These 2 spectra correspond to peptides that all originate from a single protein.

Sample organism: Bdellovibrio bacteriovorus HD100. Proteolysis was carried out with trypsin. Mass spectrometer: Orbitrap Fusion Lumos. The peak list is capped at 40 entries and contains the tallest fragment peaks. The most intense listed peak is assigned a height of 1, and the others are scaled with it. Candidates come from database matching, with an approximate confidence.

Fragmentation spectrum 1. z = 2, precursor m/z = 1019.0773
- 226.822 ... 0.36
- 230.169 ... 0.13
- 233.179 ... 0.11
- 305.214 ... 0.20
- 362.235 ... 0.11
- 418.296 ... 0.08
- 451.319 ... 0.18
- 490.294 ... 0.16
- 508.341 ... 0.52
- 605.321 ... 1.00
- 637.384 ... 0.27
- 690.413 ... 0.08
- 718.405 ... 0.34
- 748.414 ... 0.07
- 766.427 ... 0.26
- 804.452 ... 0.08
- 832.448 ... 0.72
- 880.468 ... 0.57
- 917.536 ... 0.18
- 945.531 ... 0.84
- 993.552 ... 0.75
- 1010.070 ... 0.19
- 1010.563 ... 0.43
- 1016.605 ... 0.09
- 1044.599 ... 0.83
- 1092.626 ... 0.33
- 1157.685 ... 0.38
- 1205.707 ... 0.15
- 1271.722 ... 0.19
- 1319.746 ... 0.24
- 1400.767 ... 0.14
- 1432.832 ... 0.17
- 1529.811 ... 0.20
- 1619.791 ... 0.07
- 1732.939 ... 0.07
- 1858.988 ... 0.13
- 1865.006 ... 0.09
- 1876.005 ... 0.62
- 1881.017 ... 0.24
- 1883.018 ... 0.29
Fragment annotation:
305.214	tag ion
362.235	b1
451.319	y1
490.294	b2
508.341	y2
605.321	b3
637.384	y3
690.413	a4
718.405	b4
748.414	y4-H2O
766.427	y4
804.452	a5
832.448	b5
880.468	y5
917.536	a6
945.531	b6
993.552	y6
1010.070	precursor-H2O++
1010.563	precursor-NH3++
1016.605	a7
1044.599	b7
1092.626	y7
1157.685	b8
1205.707	y8
1271.722	b9
1319.746	y9
1400.767	b10
1432.832	y10
1529.811	b11
Ranking:
1. [+304.2071]-GQDINLVLNEEGK[+304.2071] | 0.99

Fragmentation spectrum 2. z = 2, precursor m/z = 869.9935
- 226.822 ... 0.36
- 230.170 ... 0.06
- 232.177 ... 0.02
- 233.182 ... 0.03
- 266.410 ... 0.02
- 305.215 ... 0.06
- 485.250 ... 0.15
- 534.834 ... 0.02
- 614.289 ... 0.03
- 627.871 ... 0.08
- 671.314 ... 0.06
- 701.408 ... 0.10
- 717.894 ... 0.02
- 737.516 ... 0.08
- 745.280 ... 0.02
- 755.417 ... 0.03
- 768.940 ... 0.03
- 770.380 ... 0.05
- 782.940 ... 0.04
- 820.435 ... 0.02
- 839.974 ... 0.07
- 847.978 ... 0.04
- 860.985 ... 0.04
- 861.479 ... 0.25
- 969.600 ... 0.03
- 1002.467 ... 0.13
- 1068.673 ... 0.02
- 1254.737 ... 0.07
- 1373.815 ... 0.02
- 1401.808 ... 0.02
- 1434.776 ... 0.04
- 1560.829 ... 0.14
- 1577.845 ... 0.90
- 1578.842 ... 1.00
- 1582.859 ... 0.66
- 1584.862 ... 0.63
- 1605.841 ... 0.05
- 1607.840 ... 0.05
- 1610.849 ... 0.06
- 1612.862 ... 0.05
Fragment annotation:
305.215	tag ion
485.250	y3
534.834	b4++
614.289	y4
627.871	b6++
671.314	y5
701.408	b7++
737.516	b1
770.380	y6
782.940	b8++
860.985	precursor-H2O++
861.479	precursor-NH3++
969.600	b3
1002.467	y8
1068.673	b4
1254.737	b6
1373.815	a7
1401.808	b7
Ranking:
1. [+304.2071]-K[+304.2071]MTVGEFYR | 0.99

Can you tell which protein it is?
Uncharacterized protein (Bd2058, Q6MLF3).

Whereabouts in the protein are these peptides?
KMTVGEFYR (66-74), GQDINLVLNEEGK (361-373).

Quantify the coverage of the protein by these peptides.
22 of 621 residues; coverage 4%.